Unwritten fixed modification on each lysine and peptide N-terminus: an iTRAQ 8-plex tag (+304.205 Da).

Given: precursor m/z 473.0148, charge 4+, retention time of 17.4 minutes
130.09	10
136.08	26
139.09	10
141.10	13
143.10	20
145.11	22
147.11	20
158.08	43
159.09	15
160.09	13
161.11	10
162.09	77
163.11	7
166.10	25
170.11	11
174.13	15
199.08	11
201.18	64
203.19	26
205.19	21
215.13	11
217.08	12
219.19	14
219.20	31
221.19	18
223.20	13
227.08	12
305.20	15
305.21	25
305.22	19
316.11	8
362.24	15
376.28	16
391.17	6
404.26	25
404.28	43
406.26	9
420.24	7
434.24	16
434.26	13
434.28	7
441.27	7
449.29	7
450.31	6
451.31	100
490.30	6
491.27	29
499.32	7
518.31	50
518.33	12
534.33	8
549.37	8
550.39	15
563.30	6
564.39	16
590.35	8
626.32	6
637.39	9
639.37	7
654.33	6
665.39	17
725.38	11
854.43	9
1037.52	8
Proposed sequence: VNFQDEASGSVK (strong, 90%)
Monoisotopic mass: 1888.0152 Da
Error: +7.9 ppm
Explained intensity: 25%
Bonds covered: 8 of 11
Neutral mass: 1888.030 Da
Fragment annotation: 451.31 (y1), 404.28 (b1), 491.27 (y7^2), 305.21 (tag ion), 665.39 (b3), 376.28 (a1), 550.39 (y2), 518.33 (b2), 637.39 (y3), 1037.52 (b6), 316.11 (internal DEA), 434.28 (y1-NH3)

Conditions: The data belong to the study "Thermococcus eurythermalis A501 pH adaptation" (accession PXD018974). Sample species: Thermococcus eurythermalis. The proteins had been digested by trypsin. Spectrometer: TripleTOF 5600.